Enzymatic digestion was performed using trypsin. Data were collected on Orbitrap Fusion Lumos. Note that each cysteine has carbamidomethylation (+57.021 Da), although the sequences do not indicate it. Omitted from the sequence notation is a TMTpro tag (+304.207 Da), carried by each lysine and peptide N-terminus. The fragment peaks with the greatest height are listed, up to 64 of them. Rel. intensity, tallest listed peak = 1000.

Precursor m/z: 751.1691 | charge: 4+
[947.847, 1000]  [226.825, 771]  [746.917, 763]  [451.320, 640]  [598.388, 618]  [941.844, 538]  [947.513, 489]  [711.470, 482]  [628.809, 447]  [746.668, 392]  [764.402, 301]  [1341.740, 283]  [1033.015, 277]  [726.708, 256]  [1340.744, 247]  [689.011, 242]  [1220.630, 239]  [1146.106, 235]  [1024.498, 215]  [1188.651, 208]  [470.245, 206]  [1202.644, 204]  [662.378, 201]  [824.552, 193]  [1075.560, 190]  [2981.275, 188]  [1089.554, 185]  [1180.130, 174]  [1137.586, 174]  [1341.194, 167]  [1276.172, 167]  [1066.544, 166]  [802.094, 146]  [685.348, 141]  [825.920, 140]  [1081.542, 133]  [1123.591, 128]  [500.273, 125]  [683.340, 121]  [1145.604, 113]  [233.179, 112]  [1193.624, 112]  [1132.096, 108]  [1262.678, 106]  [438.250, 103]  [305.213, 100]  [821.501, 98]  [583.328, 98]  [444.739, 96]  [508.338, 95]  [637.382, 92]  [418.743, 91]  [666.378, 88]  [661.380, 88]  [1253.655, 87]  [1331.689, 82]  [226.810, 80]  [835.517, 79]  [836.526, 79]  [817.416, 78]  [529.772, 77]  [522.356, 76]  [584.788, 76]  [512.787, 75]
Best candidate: RYEGEIIQSDRP(+15.99)GENILLFK, very low
Precursor neutral mass: 3000.647 Da
Marked peaks: y1+ (451.320), y2+ (598.388), y3+ (711.470), y4+ (824.552), b5++ (470.245), b7++ (583.328), b15++ (1033.015), b15+++ (689.011), b16++ (1089.554), b16+++ (726.708), b17++ (1146.106), b17+++ (764.402), b18++ (1202.644), b18+++ (802.094), b19++ (1276.172), y19-NH3++ (1262.678), b15-NH3++ (1024.498), b17-NH3++ (1137.586), b18-H2O++ (1193.624), parent-H2O++++ (746.668), parent-NH3++++ (746.917), intact tag (305.213)